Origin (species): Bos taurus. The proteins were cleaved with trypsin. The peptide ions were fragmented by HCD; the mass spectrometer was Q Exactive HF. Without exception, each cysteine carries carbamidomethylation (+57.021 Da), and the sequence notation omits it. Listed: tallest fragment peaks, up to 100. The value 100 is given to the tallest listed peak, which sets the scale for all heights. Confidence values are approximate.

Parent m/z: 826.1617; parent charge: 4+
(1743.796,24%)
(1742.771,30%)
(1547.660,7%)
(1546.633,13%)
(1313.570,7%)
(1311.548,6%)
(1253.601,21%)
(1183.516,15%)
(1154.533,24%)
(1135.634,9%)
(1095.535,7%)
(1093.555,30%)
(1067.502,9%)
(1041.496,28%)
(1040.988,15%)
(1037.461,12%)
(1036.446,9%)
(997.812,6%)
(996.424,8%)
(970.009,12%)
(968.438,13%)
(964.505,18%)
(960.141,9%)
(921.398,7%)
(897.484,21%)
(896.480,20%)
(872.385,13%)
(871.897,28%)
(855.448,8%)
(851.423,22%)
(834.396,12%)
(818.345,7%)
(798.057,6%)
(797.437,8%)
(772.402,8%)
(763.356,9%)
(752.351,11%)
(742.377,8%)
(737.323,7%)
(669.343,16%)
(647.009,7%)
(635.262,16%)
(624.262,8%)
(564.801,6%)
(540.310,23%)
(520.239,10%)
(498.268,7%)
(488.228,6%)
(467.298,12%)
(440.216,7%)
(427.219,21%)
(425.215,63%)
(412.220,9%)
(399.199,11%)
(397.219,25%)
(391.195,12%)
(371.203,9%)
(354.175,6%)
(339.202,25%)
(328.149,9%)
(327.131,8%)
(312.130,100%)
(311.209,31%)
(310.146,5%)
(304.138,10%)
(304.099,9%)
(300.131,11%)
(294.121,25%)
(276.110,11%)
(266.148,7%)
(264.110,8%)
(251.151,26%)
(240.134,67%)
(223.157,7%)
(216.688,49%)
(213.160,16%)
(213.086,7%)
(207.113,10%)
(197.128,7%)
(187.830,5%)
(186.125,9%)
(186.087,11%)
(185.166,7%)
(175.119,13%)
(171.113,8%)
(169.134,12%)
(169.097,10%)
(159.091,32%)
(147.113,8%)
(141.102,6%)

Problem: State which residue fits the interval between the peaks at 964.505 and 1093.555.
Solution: The interval measures 129.050 and matches glutamate (E), residue mass 129.043.

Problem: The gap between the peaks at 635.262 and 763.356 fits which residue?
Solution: Taking the difference yields 128.094, in agreement with lysine (K), residue mass 128.095.

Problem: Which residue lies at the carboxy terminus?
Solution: Arginine, R.

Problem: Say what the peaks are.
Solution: 175.119 [y1], 391.195 [y3], 520.239 [y4], 635.262 [y5], 763.356 [y6], 834.396 [y7], 1036.446 [y9], 1183.516 [y10], 1742.771 [y15], 871.897 [y15++], 1040.988 [y19++], 312.130 [b3], 425.215 [b4], 752.351 [b7], 851.423 [b8], 964.505 [b9], 1093.555 [b10], 294.121 [b3-H2O], 397.219 [a4], 240.134 [int. PAA], 328.149 [int. PTE], 339.202 [int. PAAV], 427.219 [int. PTEV], 669.343 [int. PTEVIE], 1041.496 [y19++ isotope]

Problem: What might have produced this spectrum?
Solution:
- SSHLPTEVIEKPAAVPVSFEFSDAKDESER (99%)

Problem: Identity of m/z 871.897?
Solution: The peak at m/z 871.897 comes from y15++, that is, the last 15 residues (PVSFEFSDAKDESER), charge 2+.